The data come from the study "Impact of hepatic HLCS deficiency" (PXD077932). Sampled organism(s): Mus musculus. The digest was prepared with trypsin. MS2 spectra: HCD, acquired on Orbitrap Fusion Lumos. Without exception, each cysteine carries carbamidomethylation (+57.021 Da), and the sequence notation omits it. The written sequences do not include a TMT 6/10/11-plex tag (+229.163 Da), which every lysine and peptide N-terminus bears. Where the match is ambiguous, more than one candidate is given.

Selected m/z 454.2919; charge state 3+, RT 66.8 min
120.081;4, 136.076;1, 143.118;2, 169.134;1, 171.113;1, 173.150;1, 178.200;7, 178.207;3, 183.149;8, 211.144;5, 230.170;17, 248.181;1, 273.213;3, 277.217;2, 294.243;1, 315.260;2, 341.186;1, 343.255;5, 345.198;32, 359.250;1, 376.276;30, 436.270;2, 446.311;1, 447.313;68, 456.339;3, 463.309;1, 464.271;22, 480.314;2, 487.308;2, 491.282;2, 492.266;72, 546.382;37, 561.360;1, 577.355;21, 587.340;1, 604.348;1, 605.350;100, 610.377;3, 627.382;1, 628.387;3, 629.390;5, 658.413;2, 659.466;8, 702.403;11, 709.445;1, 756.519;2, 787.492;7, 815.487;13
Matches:
1. DFLPLVAK [0.99]
Elemental formula: C60[13C]8H111N11[15N]2O15
Calculated mass: 1359.8532 Da
Cleavages seen: 7 of 7
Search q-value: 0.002
Order not fixed by the main ion series: none
Annotated peaks: 120.08 [immonium F], 143.12 [int. VA-CO], 171.11 [int. VA], 183.15 [int. LP-CO], 211.14 [int. LP], 230.17 [whole tag], 345.20 [b(1)+], 359.25 [y(1)-NH3+], 376.28 [y(1)+], 447.31 [y(2)+], 464.27 [a(2)+], 492.27 [b(2)+], 546.38 [y(3)+], 577.36 [a(3)+], 587.34 [b(3)-H2O+], 605.35 [b(3)+], 659.47 [y(4)+], 702.40 [b(4)+], 756.52 [y(5)+], 787.49 [a(5)+], 815.49 [b(5)+]